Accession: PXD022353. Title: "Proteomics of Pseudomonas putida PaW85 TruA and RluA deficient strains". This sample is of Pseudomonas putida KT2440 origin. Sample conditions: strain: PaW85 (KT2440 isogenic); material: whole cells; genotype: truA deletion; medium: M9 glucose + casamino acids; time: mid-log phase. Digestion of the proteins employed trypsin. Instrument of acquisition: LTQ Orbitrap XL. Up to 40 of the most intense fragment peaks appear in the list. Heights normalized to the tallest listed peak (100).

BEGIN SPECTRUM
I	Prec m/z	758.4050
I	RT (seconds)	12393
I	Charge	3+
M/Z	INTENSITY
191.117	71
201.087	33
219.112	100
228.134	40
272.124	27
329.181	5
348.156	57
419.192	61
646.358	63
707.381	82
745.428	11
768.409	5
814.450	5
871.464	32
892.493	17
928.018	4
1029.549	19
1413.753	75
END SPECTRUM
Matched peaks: y6 (646.36), y7 +V (745.43), y8 +F (892.49), y9 +H (1029.55), y13 (1413.75), y13++ (707.38), y15++ +LT (814.45), y16++ +N (871.46), y17++ +I (928.02), b2 +FA (219.11), b3 +E (348.16), b4 +A (419.19), a2 (191.12), int. AE (201.09), int. IN (228.13), int. AEA (272.12), int. NLT (329.18)
Best match: FAEAINLTPSSLHFVPMSALK (confidence 0.99)
Elemental formula: C105H165N25O29S | Precursor error: +0.3 ppm | Intensity explained: 99% | Protein match: Sulfate adenylyltransferase subunit 1 (cysNC, Q88NA8) | Position in protein: 187-207 | Species: Pseudomonas putida